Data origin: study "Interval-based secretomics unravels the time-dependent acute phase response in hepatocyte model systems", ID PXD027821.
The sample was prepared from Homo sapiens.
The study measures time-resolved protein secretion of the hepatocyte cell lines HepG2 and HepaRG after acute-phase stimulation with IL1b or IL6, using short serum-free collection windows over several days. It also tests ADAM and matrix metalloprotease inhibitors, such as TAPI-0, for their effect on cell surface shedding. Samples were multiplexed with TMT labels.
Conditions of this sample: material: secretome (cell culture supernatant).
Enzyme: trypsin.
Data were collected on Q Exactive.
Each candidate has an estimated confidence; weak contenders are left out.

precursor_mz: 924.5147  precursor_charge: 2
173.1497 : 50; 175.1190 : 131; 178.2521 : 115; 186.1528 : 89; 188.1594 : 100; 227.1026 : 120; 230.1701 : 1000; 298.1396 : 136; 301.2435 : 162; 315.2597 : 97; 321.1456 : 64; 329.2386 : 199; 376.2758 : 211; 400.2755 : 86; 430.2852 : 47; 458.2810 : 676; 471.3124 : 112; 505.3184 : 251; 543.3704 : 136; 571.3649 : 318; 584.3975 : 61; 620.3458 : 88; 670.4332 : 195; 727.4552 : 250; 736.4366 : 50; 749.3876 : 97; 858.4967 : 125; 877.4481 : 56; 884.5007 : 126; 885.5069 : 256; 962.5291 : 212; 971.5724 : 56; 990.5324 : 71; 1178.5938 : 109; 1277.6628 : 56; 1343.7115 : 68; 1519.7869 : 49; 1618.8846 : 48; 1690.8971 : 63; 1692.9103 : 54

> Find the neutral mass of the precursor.
1847.015 Da; that is (m/z − 1.00728) times 2.

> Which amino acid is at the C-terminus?
Lysine, i.e. K.

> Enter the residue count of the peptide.
12 residues.

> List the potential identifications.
{"[TMT6plex]-VEIVGMLQEDEK[TMT6plex]": "99%"}

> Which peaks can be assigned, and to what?
230.17 = tag ion, 458.28 = b2, 571.36 = b3, 505.32 = y2, 727.46 = b5, 376.28 = y1, 329.24 = b1, 670.43 = b4, 301.24 = a1, 543.37 = a3, 858.50 = b6, 1178.59 = y8, 749.39 = y4, 620.35 = y3, 990.53 = y6, 1343.71 = b10, 877.45 = y5, 1277.66 = y9, 971.57 = b7, 1519.79 = y11, 430.29 = a2